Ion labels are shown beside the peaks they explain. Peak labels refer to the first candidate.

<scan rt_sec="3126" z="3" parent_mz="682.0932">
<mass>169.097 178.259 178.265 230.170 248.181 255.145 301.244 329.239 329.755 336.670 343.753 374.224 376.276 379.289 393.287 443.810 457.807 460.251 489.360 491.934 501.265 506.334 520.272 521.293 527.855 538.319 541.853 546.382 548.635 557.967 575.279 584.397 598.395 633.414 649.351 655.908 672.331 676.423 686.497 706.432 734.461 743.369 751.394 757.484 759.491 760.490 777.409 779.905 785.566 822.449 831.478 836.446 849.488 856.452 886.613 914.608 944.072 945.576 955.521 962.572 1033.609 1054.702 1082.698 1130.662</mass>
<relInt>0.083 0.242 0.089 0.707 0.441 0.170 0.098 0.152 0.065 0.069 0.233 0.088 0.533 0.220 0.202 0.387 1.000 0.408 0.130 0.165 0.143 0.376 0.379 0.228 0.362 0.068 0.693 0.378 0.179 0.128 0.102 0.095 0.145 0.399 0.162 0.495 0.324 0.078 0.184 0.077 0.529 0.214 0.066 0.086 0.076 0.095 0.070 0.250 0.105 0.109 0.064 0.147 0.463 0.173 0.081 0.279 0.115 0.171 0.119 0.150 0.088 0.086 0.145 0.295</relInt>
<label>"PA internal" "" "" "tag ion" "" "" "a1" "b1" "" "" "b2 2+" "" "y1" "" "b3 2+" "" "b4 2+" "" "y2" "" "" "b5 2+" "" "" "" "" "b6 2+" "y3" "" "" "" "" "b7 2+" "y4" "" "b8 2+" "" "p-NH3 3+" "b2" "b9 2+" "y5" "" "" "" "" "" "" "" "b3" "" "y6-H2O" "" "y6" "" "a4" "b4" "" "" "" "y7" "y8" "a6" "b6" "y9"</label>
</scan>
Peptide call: [TMT6plex]-VK[TMT6plex]VEPAIDTSGIK[TMT6plex] (firm, 99%)
Mods: a TMT 6/10/11-plex tag on the N-terminus, a TMT 6/10/11-plex tag on K2 and a TMT 6/10/11-plex tag on K13 | Bonds covered: 12 of 12 | Observed mass: 2043.258 Da | Residues whose order the peaks leave open: none

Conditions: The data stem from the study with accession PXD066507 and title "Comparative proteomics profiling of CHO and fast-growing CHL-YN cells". Species of origin: Cricetulus griseus. Sample conditions: tmt channels: CHO-K1-IgG cells, CHL-YN-IgG cells, lung tissue (triplicates); fraction: 12. The protein sample was treated with trypsin for digestion. Acquisition: HCD on Orbitrap Fusion Lumos.